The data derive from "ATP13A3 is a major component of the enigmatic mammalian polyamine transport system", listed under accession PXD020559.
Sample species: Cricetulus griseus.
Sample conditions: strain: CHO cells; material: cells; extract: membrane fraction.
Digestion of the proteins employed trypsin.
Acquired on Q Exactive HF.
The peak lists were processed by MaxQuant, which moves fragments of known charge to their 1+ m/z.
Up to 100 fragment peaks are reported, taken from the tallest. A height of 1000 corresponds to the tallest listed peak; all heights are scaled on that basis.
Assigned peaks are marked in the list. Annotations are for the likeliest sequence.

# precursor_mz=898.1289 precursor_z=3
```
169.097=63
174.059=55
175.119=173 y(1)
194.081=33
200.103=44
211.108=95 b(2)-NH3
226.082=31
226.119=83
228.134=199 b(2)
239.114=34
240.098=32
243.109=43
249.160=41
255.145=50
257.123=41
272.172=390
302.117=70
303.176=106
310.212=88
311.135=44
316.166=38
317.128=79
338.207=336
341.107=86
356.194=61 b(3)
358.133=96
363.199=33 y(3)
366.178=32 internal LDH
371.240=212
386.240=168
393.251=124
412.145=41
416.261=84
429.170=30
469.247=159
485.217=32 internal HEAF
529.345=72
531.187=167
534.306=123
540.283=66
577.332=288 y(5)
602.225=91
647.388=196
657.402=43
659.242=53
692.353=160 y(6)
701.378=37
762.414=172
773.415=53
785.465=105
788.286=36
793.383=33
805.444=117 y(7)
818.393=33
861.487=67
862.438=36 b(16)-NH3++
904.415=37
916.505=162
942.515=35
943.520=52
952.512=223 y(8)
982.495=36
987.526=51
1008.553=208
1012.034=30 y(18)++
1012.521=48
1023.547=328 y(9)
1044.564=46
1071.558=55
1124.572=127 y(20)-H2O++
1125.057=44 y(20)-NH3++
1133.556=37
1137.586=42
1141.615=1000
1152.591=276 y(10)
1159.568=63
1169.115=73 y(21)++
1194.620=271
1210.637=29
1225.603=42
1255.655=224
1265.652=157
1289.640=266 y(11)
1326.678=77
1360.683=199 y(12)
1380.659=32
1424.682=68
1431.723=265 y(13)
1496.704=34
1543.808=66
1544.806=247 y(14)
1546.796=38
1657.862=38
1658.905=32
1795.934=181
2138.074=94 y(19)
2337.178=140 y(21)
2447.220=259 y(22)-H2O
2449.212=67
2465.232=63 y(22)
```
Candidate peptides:
1) VQQAQDLDHIIAAHEAFLDTITSR 99%
Chemical formula: C117H186N34O39
Theoretical neutral mass: 2691.3616 Da
Bonds covered: 16 of 23
Protein: Gamma-tubulin complex component 3 (Tubgcp3, G3HK64)
Protein positions: 736-759